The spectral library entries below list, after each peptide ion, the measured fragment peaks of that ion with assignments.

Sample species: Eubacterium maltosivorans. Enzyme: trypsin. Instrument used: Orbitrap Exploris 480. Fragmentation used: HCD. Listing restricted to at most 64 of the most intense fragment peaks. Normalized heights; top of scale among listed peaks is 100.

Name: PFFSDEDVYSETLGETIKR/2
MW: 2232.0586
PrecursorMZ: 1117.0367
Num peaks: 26
162.856 31
175.118 32 y1
197.393 27
205.308 28
217.133 68 a2
245.129 61 b2
479.228 31 b4
594.255 48 b5
703.409 34 y6
723.294 36 b6
838.324 77 b7
917.551 37 y8
921.274 33
937.389 37 b8
995.473 42
995.997 30
1022.474 29
1046.600 36 y9
1108.544 60 parent-NH3^2+
1133.624 71 y10
1296.672 100 y11
1395.715 55
1396.742 47
1842.829 35
2230.144 53
2249.930 35
Confidence: confident